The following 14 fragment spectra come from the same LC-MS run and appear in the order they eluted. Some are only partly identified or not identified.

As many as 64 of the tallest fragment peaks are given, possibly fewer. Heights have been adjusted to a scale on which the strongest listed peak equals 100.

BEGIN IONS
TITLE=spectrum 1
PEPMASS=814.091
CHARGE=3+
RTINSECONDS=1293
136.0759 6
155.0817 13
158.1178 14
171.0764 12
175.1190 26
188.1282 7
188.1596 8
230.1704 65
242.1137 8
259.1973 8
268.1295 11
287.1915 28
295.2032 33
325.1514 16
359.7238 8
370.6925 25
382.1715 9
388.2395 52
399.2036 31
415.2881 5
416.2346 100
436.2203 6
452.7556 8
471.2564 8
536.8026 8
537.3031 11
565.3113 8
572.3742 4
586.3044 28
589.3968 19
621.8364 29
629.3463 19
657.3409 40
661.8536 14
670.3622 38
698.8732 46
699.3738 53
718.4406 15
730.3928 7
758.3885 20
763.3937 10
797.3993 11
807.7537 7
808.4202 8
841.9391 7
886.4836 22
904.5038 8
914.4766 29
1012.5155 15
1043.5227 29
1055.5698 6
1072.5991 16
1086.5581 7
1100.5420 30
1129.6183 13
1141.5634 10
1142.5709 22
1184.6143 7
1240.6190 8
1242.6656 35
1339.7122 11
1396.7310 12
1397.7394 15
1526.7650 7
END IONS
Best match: not identified

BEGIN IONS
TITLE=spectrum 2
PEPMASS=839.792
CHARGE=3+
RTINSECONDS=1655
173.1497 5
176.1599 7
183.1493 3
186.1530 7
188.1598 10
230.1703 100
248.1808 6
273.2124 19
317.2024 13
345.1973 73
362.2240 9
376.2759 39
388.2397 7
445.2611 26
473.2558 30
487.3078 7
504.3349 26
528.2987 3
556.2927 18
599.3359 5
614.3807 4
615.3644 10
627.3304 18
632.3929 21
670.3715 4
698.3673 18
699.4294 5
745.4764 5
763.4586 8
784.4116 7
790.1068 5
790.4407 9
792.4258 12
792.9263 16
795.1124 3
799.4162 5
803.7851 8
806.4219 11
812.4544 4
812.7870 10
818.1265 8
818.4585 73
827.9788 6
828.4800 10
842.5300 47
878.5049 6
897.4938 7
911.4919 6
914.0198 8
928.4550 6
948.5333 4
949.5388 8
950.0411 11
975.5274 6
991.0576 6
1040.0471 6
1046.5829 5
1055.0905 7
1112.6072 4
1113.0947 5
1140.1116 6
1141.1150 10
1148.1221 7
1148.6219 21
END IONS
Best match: (tmt)-DQM(ox)AATEQD(-h2o)K(tmt)TPLQQK(tmt)
Confidence: likely, 75%
Close rivals: (tmt)-DQM(ox)AATEQDK(tmt)T(-h2o)PLQQK(tmt) (unlikely, 10%)
Ions assigned, taking the likeliest candidate: [(230.17, "intact tag"), (317.20, "a(1)"), (345.20, "b(1)"), (376.28, "y(1)"), (445.26, "a(2)"), (473.26, "b(2)"), (487.31, "y(2)-NH3"), (504.33, "y(2)"), (556.29, "b(3)-CH4SO"), (614.38, "y(3)-H2O"), (615.36, "y(3)-NH3"), (627.33, "b(4)-CH4SO"), (632.39, "y(3)"), (698.37, "b(5)-CH4SO"), (699.43, "y(8)^2"), (745.48, "y(4)"), (763.46, "y(9)^2"), (799.42, "b(6)-CH4SO"), (818.46, "prec-CH4SO^3"), (827.98, "y(10)^2"), (828.48, "y(10)^2+i"), (842.53, "y(5)"), (878.50, "y(11)^2"), (914.02, "y(12)^2"), (928.46, "b(7)-CH4SO"), (949.54, "y(13)^2"), (950.04, "y(13)^2+i")]

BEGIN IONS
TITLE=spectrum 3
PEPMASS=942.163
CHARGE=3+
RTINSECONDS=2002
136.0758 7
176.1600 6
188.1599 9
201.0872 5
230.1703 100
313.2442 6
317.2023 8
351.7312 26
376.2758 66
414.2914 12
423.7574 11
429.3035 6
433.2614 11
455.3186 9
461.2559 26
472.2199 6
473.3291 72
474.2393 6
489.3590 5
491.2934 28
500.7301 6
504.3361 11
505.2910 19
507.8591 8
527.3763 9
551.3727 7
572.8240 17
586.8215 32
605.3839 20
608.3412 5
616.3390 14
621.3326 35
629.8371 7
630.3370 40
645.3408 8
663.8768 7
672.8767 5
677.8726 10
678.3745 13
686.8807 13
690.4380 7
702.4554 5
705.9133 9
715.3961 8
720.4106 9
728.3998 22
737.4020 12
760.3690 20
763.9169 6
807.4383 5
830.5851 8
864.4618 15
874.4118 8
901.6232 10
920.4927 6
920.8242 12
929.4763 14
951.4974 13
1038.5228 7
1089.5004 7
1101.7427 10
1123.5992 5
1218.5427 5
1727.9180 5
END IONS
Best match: (tmt)-SGSPSDNSGAEEM(ox)EVSLAK(tmt)PK(tmt) selected as M+1
Confidence: confident, 99%
Modified residues: a TMT 6/10/11-plex tag on the N-terminus, oxidation on M13, a TMT 6/10/11-plex tag on K19 and a TMT 6/10/11-plex tag on K21 | Calculated monoisotopic mass: 2822.4576 Da
Ions assigned: [(230.17, "intact tag"), (317.20, "b(1)"), (376.28, "y(1)"), (433.26, "a(3)"), (455.32, "y(2)-H2O"), (461.26, "b(3)"), (473.33, "y(2)"), (507.86, "y(5)^2"), (551.37, "y(6)^2"), (645.34, "b(5)"), (760.37, "b(6)"), (830.59, "y(3)"), (874.41, "b(7)"), (901.62, "y(4)"), (920.49, "prec-CH4SO^3"), (920.82, "prec-CH4SO^3+i"), (1089.50, "b(10)"), (1101.74, "y(6)"), (1218.54, "b(11)")]

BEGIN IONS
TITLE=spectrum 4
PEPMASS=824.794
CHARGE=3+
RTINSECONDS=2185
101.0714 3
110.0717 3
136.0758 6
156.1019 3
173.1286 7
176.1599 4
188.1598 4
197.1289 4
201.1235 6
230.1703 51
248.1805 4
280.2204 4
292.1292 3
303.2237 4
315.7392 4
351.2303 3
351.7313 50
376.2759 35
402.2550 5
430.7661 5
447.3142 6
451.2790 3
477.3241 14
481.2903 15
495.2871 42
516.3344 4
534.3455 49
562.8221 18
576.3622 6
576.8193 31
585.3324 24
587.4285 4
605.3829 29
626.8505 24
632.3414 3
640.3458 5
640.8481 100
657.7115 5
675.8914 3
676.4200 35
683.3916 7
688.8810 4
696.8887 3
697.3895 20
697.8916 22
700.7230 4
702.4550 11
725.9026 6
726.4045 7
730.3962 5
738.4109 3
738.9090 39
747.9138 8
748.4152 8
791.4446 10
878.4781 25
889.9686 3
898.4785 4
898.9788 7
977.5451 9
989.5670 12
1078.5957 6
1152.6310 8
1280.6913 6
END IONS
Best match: (tmt)-K(tmt)DTGEYQLTVSN(deam)AAGTK(tmt) selected as M+1
Confidence: probable, 90%
Modified residues: a TMT 6/10/11-plex tag on the N-terminus, a TMT 6/10/11-plex tag on K1, deamidation on N12 and a TMT 6/10/11-plex tag on K17 | Calculated monoisotopic mass: 2470.3524 Da
Ions assigned: [(101.07, "Imm-Q"), (136.08, "Imm-Y"), (173.13, "internal TV-CO"), (201.12, "internal TV"), (230.17, "intact tag"), (292.13, "internal YQ"), (351.73, "b(2)^2"), (376.28, "y(1)"), (402.26, "b(3)^2"), (430.77, "b(4)^2"), (477.32, "y(2)"), (495.29, "b(5)^2"), (516.33, "y(3)-H2O"), (534.35, "y(3)"), (576.82, "b(6)^2"), (587.43, "b(1)"), (605.38, "y(4)"), (632.34, "b(7)-NH3^2"), (640.85, "b(7)^2"), (676.42, "y(5)"), (688.88, "b(8)-NH3^2"), (697.39, "b(8)^2"), (697.89, "b(8)^2+i"), (702.46, "b(2)"), (738.91, "b(9)-H2O^2"), (747.91, "b(9)^2"), (748.42, "b(9)^2+i"), (791.44, "y(6)"), (878.48, "y(7)"), (889.97, "b(12)-NH3^2"), (898.48, "b(12)^2"), (898.98, "b(12)^2+i"), (977.55, "y(8)"), (989.57, "b(5)"), (1078.60, "y(9)"), (1152.63, "b(6)"), (1280.69, "b(7)")]

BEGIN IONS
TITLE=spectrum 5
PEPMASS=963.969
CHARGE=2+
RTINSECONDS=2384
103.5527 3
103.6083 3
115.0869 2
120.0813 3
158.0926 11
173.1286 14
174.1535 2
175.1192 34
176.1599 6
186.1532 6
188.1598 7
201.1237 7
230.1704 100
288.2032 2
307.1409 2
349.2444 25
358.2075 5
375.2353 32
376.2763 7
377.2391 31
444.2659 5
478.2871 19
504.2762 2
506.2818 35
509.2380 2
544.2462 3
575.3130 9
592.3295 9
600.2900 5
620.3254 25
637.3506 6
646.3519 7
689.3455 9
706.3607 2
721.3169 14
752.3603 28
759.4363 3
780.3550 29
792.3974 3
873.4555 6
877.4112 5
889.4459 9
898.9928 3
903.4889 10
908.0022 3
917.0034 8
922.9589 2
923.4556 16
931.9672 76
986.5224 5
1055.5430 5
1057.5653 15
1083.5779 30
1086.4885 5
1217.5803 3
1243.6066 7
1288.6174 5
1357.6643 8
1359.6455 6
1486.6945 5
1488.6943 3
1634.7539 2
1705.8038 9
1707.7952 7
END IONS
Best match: (tmt)-FENC(cam)PM(ox)GSLAAESIR
Confidence: confident, 98%
Modified residues: a TMT 6/10/11-plex tag on the N-terminus, carbamidomethylation on C4 and oxidation on M6 | Calculated monoisotopic mass: 1925.9178 Da
Ions assigned: [(120.08, "Imm-F"), (158.09, "y(1)-NH3"), (175.12, "y(1)"), (230.17, "intact tag"), (288.20, "y(2)"), (349.24, "a(1)"), (358.21, "y(3)-NH3"), (375.24, "y(3)"), (377.24, "b(1)"), (478.29, "a(2)"), (504.28, "y(4)"), (506.28, "b(2)"), (575.31, "y(5)"), (592.33, "a(3)"), (620.33, "b(3)"), (646.35, "y(6)"), (752.36, "a(4)"), (759.44, "y(7)"), (780.36, "b(4)"), (877.41, "b(5)"), (903.49, "y(9)"), (931.97, "prec-CH4SO^2"), (986.52, "y(10)-CH4SO"), (1083.58, "y(11)-CH4SO"), (1217.58, "b(9)-CH4SO"), (1243.61, "y(12)-CH4SO"), (1288.62, "b(10)-CH4SO"), (1486.69, "y(14)-CH4SO"), (1488.69, "b(12)-CH4SO")]

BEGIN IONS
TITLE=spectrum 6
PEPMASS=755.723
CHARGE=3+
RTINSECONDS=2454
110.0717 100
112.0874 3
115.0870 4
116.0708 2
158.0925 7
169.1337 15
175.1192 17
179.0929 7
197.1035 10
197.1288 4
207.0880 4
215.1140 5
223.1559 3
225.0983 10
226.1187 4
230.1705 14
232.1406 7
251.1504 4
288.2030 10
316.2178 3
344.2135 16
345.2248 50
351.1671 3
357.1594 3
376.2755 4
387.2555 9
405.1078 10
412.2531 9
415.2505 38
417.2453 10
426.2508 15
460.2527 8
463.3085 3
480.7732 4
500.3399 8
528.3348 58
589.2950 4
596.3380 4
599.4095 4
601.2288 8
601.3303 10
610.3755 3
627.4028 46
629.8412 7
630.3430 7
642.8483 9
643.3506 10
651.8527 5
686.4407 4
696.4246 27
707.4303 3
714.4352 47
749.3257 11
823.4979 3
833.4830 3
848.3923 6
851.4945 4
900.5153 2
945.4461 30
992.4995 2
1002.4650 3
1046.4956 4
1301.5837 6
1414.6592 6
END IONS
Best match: (tmt)-NALVSHLD(-h2o)GTTPVC(cam)EDIGR
Confidence: likely, 75%
Close rivals: (tmt)-NALVSHLDGT(-h2o)TPVC(cam)EDIGR (unlikely, 10%); something else (unlikely, 15%)
Ions assigned, taking the likeliest candidate: [(110.07, "Imm-H"), (112.09, "Imm-R-NH3"), (158.09, "y(1)-NH3"), (169.13, "internal PV-CO"), (175.12, "y(1)"), (197.10, "internal SH-CO"), (197.13, "internal PV"), (207.09, "internal SH-H2O"), (215.11, "y(2)-NH3"), (223.16, "internal HL-CO"), (225.10, "internal SH"), (230.17, "intact tag"), (232.14, "y(2)"), (251.15, "internal HL"), (316.22, "a(1)"), (344.21, "b(1)"), (345.22, "y(3)"), (357.16, "internal PVC(cam)"), (387.26, "a(2)"), (405.11, "internal C(cam)ED"), (415.25, "b(2)"), (417.25, "b(6)-H2O^2"), (426.25, "b(6)^2"), (460.25, "y(4)"), (500.34, "a(3)"), (528.33, "b(3)"), (589.30, "y(5)"), (599.41, "a(4)"), (601.23, "internal PVC(cam)ED"), (601.33, "b(10)-H2O^2"), (610.38, "b(4)-NH3"), (627.40, "b(4)"), (651.85, "b(11)-H2O^2"), (686.44, "a(5)"), (696.42, "b(5)-H2O"), (714.44, "b(5)"), (749.33, "y(6)"), (823.50, "a(6)"), (833.48, "b(6)-H2O"), (848.39, "y(7)"), (851.49, "b(6)"), (945.45, "y(8)"), (1046.50, "y(9)"), (1301.58, "y(12)"), (1414.66, "y(13)")]

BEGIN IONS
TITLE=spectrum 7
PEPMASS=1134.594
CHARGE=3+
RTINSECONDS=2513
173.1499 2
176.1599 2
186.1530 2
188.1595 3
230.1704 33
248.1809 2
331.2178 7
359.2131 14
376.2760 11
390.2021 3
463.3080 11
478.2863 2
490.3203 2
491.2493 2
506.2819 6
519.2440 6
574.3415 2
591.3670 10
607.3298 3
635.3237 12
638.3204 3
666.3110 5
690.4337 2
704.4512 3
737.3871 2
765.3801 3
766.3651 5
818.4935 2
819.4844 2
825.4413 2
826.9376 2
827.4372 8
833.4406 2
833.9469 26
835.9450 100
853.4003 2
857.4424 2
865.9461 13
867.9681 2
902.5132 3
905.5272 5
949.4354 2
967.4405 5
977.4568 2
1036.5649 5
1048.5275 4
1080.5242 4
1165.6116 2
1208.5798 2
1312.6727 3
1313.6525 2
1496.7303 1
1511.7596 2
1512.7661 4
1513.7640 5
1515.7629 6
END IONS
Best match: (tmt)-EFEMSNLQSK(tmt)IEDEQALGM(ox)QLQ(deam)K(tmt) selected as M+1
Confidence: unlikely, 25%
Close rivals: (tmt)-EFEMSNLQSK(tmt)IEDEQ(deam)ALGM(ox)QLQK(tmt) selected as M+1 (unlikely, 25%); (tmt)-EFEMSNLQSK(tmt)IEDEQALGM(ox)Q(deam)LQK(tmt) selected as M+1 (unlikely, 20%); (tmt)-EFEMSNLQSK(tmt)IEDEQALGM(ox)QLQK(tmt) selected as M+2 (unlikely, 20%); something else (unlikely, 10%)
Ions assigned, taking the likeliest candidate: [(230.17, "intact tag"), (331.22, "a(1)"), (359.21, "b(1)"), (376.28, "y(1)"), (478.29, "a(2)"), (506.28, "b(2)"), (607.33, "a(3)"), (635.32, "b(3)"), (766.37, "b(4)"), (826.94, "b(10)^2"), (827.44, "b(10)^2+i"), (853.40, "b(5)"), (865.95, "y(13)-H2O^2"), (949.44, "b(6)-H2O"), (967.44, "b(6)"), (1080.52, "b(7)"), (1208.58, "b(8)"), (1512.77, "y(22)-H2O^2")]

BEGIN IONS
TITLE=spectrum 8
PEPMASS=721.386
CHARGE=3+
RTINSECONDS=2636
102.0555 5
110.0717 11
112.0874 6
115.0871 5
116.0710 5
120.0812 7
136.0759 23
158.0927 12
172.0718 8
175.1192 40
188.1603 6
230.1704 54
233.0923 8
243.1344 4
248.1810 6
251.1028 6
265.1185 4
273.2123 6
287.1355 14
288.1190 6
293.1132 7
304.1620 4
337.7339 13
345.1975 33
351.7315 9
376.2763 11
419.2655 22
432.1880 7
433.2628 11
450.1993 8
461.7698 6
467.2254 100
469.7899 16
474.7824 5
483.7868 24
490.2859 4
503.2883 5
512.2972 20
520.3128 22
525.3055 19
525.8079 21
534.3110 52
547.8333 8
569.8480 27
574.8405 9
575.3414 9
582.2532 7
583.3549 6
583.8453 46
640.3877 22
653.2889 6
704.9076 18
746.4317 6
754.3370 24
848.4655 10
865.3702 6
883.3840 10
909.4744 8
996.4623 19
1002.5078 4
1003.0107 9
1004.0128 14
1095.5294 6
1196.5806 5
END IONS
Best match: not identified

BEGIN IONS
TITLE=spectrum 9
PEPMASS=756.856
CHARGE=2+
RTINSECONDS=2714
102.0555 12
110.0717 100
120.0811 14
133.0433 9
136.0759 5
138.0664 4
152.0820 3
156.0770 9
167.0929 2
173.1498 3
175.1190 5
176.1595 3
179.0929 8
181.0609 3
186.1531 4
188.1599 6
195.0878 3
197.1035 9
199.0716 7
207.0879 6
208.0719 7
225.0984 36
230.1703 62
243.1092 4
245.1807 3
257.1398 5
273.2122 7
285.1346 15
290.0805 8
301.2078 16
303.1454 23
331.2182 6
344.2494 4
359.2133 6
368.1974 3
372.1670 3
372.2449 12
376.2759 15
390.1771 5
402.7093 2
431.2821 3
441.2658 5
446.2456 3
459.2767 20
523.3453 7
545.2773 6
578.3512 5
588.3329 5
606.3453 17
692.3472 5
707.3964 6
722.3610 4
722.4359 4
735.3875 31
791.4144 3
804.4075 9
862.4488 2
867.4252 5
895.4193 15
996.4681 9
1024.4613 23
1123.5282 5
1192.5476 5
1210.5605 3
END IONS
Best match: (tmt)-AASFEC(cam)EVSHF
Confidence: confident, 99%
Modified residues: a TMT 6/10/11-plex tag on the N-terminus and carbamidomethylation on C6 | Calculated monoisotopic mass: 1511.6918 Da
Ions assigned: [(102.06, "Imm-E"), (110.07, "Imm-H"), (120.08, "Imm-F"), (133.04, "Imm-C(cam)"), (197.10, "internal SH-CO"), (207.09, "internal SH-H2O"), (225.10, "internal SH"), (230.17, "intact tag"), (273.21, "a(1)"), (285.13, "y(2)-H2O"), (290.08, "internal EC(cam)"), (301.21, "b(1)"), (303.15, "y(2)"), (344.25, "a(2)"), (372.17, "y(3)-H2O"), (372.24, "b(2)"), (390.18, "y(3)"), (431.28, "a(3)"), (441.27, "b(3)-H2O"), (459.28, "b(3)"), (578.35, "a(4)"), (588.33, "b(4)-H2O"), (606.35, "b(4)"), (707.40, "a(5)"), (735.39, "b(5)"), (867.43, "a(6)"), (895.42, "b(6)"), (996.47, "a(7)"), (1024.46, "b(7)"), (1123.53, "b(8)"), (1192.55, "b(9)-H2O"), (1210.56, "b(9)")]

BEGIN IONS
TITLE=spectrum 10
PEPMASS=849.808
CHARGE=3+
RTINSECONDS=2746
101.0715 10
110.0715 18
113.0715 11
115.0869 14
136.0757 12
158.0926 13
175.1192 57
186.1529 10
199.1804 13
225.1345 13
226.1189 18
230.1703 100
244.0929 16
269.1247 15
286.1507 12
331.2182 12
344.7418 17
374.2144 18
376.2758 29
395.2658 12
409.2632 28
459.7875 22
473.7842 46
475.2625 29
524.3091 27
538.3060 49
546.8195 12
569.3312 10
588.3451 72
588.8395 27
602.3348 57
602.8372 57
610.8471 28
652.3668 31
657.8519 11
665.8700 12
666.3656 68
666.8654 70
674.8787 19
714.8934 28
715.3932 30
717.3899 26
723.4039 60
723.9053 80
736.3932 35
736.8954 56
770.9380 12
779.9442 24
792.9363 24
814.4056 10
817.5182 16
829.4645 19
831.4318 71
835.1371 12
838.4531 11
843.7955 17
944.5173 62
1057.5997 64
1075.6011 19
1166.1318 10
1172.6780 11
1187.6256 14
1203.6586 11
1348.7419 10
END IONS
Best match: (tmt)-TK(tmt)EEEQQ(deam)RLINELTAQR selected as M+2
Confidence: likely, 65%
Close rivals: (tmt)-TK(tmt)EEEQQRLINELTAQR selected as M+3 (unlikely, 15%); (tmt)-TK(tmt)EEEQ(deam)QRLINELTAQR selected as M+2 (unlikely, 5%)
Ions assigned, taking the likeliest candidate: [(101.07, "Imm-Q"), (158.09, "y(1)-NH3"), (175.12, "y(1)"), (230.17, "intact tag"), (244.09, "internal NE"), (286.15, "y(2)-NH3"), (331.22, "b(1)"), (344.74, "b(2)^2"), (374.21, "y(3)"), (409.26, "b(3)^2"), (473.78, "b(4)^2"), (475.26, "y(4)"), (538.31, "b(5)^2"), (588.35, "y(5)"), (602.33, "b(6)^2"), (602.84, "b(6)^2+i"), (657.85, "b(7)-H2O^2"), (717.39, "y(6)"), (736.39, "b(8)-NH3^2"), (736.90, "b(8)-NH3^2+i"), (792.94, "b(9)-NH3^2"), (814.41, "y(7)-NH3"), (817.52, "b(3)"), (831.43, "y(7)"), (944.52, "y(8)"), (1057.60, "y(9)"), (1075.60, "b(5)"), (1203.66, "b(6)")]

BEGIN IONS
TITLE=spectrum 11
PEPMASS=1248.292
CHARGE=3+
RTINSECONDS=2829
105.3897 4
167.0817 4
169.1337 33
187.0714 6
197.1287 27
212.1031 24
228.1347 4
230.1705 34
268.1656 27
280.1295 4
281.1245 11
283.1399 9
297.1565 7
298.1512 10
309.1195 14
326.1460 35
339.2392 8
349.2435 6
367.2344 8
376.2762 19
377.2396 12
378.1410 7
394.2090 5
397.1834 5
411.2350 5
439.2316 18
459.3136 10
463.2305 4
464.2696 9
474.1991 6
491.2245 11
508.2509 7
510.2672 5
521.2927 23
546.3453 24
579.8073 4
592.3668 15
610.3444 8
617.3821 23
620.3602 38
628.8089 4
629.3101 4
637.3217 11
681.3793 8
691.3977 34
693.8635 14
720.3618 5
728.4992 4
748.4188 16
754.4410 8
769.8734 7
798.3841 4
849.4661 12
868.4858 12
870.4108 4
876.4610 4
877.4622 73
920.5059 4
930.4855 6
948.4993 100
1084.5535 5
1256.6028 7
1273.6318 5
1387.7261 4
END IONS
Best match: (tmt)-FSGVAGEAPNNLSVPVAVGSGPGQGDTDNHASM(ox)K(tmt) selected as M+1
Confidence: probable, 85%
Close rivals: something else (unlikely, 15%)
Modified residues: a TMT 6/10/11-plex tag on the N-terminus, oxidation on M33 and a TMT 6/10/11-plex tag on K34 | Calculated monoisotopic mass: 3740.8470 Da
Ions assigned: [(169.13, "internal VP-CO"), (187.07, "internal GE"), (197.13, "internal VP"), (212.10, "internal PN"), (228.13, "internal NL"), (230.17, "intact tag"), (268.17, "internal PVA"), (283.14, "internal APN"), (326.15, "internal PNN"), (349.24, "a(1)"), (367.23, "internal VPVA"), (376.28, "y(1)"), (377.24, "b(1)"), (397.18, "internal APNN"), (439.23, "internal PNNL"), (459.31, "y(2)-CH4SO"), (464.27, "b(2)"), (521.29, "b(3)"), (546.35, "y(3)-CH4SO"), (592.37, "a(4)"), (610.34, "y(3)"), (617.38, "y(4)-CH4SO"), (620.36, "b(4)"), (681.38, "y(4)"), (691.40, "b(5)"), (748.42, "b(6)"), (754.44, "y(5)-CH4SO"), (849.47, "a(7)"), (868.49, "y(6)-CH4SO"), (877.46, "b(7)"), (920.51, "a(8)"), (930.49, "b(8)-H2O"), (948.50, "b(8)"), (1084.55, "y(8)-CH4SO"), (1256.60, "b(11)-NH3"), (1273.63, "b(11)")]

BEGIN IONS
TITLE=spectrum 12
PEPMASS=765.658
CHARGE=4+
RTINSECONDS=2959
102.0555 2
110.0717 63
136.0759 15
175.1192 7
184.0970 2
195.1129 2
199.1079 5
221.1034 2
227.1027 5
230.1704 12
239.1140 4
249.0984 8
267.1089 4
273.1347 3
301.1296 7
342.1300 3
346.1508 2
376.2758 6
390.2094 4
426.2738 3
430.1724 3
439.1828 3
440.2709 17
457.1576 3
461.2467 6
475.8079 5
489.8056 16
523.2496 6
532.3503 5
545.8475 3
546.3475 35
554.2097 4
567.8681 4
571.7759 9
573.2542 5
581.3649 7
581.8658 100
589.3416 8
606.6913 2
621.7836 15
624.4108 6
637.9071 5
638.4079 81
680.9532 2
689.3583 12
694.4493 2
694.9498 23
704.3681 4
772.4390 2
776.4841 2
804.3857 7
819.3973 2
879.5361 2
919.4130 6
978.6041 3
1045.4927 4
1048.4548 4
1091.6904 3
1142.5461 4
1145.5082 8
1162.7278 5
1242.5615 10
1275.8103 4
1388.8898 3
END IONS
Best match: (tmt)-K(tmt)YEVLALLYHEPPEDDK(succ)ASQR
Confidence: probable, 90%
Modified residues: a TMT 6/10/11-plex tag on the N-terminus, a TMT 6/10/11-plex tag on K1 and succinylation on K17 | Calculated monoisotopic mass: 3058.6017 Da
Ions assigned: [(102.06, "Imm-E"), (110.07, "Imm-H"), (136.08, "Imm-Y"), (175.12, "y(1)"), (195.11, "internal PP"), (199.11, "internal EP-CO"), (227.10, "internal EP"), (230.17, "intact tag"), (239.11, "internal HE-CO"), (249.10, "internal HE-H2O"), (267.11, "internal HE"), (273.13, "internal YH-CO"), (301.13, "internal YH"), (342.13, "internal PED"), (390.21, "y(3)"), (430.17, "internal YHE"), (439.18, "internal PPED"), (440.27, "b(3)^2"), (457.16, "internal PEDD"), (461.25, "y(4)"), (489.81, "b(4)^2"), (546.35, "b(5)^2"), (554.21, "internal PPEDD"), (573.25, "y(9)^2"), (581.87, "b(6)^2"), (606.69, "b(11)^3"), (621.78, "y(10)^2"), (638.41, "b(7)^2"), (689.36, "y(5)"), (694.95, "b(8)^2"), (776.48, "b(9)^2"), (804.39, "y(6)"), (879.54, "b(3)"), (919.41, "y(7)"), (978.60, "b(4)"), (1048.45, "y(8)"), (1091.69, "b(5)"), (1145.51, "y(9)"), (1162.73, "b(6)"), (1242.56, "y(10)"), (1275.81, "b(7)"), (1388.89, "b(8)")]

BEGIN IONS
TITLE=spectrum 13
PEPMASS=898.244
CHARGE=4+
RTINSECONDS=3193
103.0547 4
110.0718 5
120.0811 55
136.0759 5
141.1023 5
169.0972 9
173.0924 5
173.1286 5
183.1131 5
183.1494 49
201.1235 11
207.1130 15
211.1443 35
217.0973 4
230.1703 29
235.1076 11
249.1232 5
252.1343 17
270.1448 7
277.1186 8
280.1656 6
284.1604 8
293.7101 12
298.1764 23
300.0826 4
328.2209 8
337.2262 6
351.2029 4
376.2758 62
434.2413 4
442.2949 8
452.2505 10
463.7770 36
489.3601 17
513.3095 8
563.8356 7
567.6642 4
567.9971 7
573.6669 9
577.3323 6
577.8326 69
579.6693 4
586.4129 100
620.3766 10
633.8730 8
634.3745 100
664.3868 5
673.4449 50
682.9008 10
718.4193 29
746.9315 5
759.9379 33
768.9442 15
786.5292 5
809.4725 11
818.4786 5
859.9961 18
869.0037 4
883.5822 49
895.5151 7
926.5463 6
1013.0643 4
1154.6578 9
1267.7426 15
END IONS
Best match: (tmt)-HK(tmt)SDVEIPATVTAFSFEDDSAPLSPLK(tmt) selected as M+1
Confidence: confident, 99%
Modified residues: a TMT 6/10/11-plex tag on the N-terminus, a TMT 6/10/11-plex tag on K2 and a TMT 6/10/11-plex tag on K27 | Calculated monoisotopic mass: 3587.9332 Da
Ions assigned: [(110.07, "Imm-H"), (120.08, "Imm-F"), (141.10, "internal PA-CO"), (169.10, "internal PA"), (173.09, "internal AT"), (173.13, "internal TV-CO"), (183.11, "internal TV-H2O"), (183.15, "internal IP-CO"), (201.12, "internal TV"), (207.11, "internal FS-CO"), (211.14, "internal IP"), (217.10, "internal FS-H2O"), (230.17, "intact tag"), (235.11, "internal FS"), (249.12, "internal FE-CO"), (252.13, "internal PAT-H2O"), (270.14, "internal PAT"), (277.12, "internal FE"), (280.17, "internal PLS-H2O"), (293.71, "y(3)^2"), (298.18, "internal PLS"), (328.22, "y(4)-H2O^2"), (337.23, "y(4)^2"), (376.28, "y(1)"), (442.29, "y(6)^2"), (463.78, "b(4)^2"), (489.36, "y(2)"), (513.31, "b(5)^2"), (577.83, "b(6)^2"), (579.67, "b(12)^3"), (586.41, "y(3)"), (634.37, "b(7)^2"), (673.44, "y(4)"), (682.90, "b(8)^2"), (718.42, "b(9)^2"), (759.94, "b(10)-H2O^2"), (768.94, "b(10)^2"), (786.53, "y(5)"), (809.47, "b(11)-H2O^2"), (818.48, "b(11)^2"), (860.00, "b(12)-H2O^2"), (869.00, "b(12)^2"), (883.58, "y(6)"), (895.52, "b(13)-H2O^2"), (926.55, "b(4)"), (1013.06, "b(15)-NH3^2"), (1154.66, "b(6)"), (1267.74, "b(7)")]

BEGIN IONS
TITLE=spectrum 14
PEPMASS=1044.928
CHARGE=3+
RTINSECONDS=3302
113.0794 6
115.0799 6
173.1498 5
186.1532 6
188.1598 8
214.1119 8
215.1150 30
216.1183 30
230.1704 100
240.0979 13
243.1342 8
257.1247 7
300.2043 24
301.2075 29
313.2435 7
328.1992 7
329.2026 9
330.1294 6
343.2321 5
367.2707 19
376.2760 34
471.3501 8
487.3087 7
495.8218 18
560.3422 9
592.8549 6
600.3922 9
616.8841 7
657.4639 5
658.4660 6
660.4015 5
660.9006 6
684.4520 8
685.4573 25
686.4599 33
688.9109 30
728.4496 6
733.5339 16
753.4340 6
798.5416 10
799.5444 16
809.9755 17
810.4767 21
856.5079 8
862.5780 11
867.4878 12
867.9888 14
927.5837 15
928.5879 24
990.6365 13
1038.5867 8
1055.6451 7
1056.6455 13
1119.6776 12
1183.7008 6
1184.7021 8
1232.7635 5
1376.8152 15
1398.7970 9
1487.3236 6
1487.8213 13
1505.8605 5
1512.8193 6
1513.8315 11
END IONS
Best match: (tmt)-VK(tmt)LEQQ(deam)VDDLEGSLEQEK(tmt)K(tmt)
Confidence: unlikely, 35%
Close rivals: (tmt)-VK(tmt)LEQ(deam)QVDDLEGSLEQEK(tmt)K(tmt) (unlikely, 35%); (tmt)-VK(tmt)LEQQVDDLEGSLEQEK(tmt)K(tmt) selected as M+1 (unlikely, 15%); something else (unlikely, 15%)
Ions assigned, taking the likeliest candidate: [(230.17, "intact tag"), (330.13, "internal VDD"), (367.27, "y(2)^2"), (376.28, "y(1)"), (487.31, "y(4)-NH3^2"), (495.82, "y(4)^2"), (560.34, "y(5)^2"), (600.39, "internal K(tmt)LE"), (616.88, "y(6)^2"), (660.40, "y(7)^2"), (660.90, "y(7)^2+i"), (688.91, "y(8)^2"), (728.45, "internal K(tmt)LEQ"), (733.53, "y(2)"), (753.43, "y(9)^2"), (809.98, "y(10)^2"), (810.48, "y(10)^2+i"), (862.58, "y(3)"), (867.49, "y(11)^2"), (867.99, "y(11)^2+i"), (990.64, "y(4)"), (1119.68, "y(5)"), (1232.76, "y(6)"), (1376.82, "y(8)"), (1505.86, "y(9)")]

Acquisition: The sample was obtained from Mus musculus. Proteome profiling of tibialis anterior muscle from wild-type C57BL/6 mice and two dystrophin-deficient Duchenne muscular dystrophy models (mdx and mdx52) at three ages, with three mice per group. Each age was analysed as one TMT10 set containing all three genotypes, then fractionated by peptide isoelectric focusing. Recorded for this sample: strain: C57BL/6 background; material: tibialis anterior muscle; health: mixed: healthy and Duchenne muscular dystrophy models; time: 80 weeks of age; multiplexed genotypes: wild type, mdx, mdx52 (3 mice each); fraction: IEF fraction 47. Digested with trypsin. Mass spectrometer: Q Exactive. Fragmentation method: HCD.